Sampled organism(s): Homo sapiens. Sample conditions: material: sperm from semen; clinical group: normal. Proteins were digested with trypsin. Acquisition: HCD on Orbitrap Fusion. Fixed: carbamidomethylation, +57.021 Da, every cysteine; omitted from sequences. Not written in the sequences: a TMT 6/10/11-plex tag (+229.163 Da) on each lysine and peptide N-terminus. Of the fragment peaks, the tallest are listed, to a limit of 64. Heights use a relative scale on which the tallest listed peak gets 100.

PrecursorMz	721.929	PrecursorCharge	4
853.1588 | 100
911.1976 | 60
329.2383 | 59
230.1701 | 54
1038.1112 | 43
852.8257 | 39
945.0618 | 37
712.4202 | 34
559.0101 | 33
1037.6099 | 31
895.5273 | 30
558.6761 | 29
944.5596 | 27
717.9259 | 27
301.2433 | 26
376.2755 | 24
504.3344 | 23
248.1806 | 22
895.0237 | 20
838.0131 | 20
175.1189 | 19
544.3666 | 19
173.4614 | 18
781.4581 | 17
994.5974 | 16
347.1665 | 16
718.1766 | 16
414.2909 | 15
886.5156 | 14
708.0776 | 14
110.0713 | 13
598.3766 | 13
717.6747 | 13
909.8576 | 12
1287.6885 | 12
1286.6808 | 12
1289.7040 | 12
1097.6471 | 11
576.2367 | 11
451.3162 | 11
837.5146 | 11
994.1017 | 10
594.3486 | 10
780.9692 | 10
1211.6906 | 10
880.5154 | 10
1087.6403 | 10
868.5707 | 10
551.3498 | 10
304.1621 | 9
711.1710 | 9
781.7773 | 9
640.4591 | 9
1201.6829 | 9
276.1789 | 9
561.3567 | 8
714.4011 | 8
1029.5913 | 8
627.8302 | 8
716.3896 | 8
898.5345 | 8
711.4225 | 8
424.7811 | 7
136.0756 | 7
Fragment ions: 376.2755 = y1 +K, 544.3666 = y3 +PA, 451.3162 = y4²⁺ +K, 780.9692 = y9²⁺, 837.5146 = y10²⁺ +L, 558.6761 = y10³⁺, 895.0237 = y11²⁺ +D, 944.5596 = y12²⁺ +V, 994.1017 = y13²⁺ +V, 1037.6099 = y14²⁺ +S, 852.8257 = y19³⁺, 329.2383 = b1 +V, 598.3766 = b4 +PTA, 712.4202 = b5 +N, 1211.6906 = b10, 886.5156 = y11-NH3²⁺, 880.5154 = b7-H2O, 301.2433 = a1, 717.6747 = precursor-NH3⁴⁺, 230.1701 = intact tag, 559.0101 = y10³⁺ 13C, 717.9259 = precursor-NH3⁴⁺ 13C, 718.1766 = precursor-NH3⁴⁺ 13C2, 838.0131 = y10²⁺ 13C, 853.1588 = y19³⁺ 13C, 895.5273 = y11²⁺ 13C, 945.0618 = y12²⁺ 13C, 994.5974 = y13²⁺ 13C, 1038.1112 = y14²⁺ 13C
Leading candidate: VPTANVSVVDLTCRLEKPAK (confident)
Elemental formula: C119[13C]12H225N30[15N]3O36S; Bonds covered: 12 of 19; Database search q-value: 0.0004; Protein: Glyceraldehyde-3-phosphate dehydrogenase (GAPDH, P04406); Neutral mass: 2883.687 Da
Probable co-eluting peptide: AILILDNDGDR (2+, m/z 722.40): 175.1189 = y1, 347.1665 = y3, 414.2909 = b2, 576.2367 = y5, 640.4591 = b4, 868.5707 = b6, 1097.6471 = b8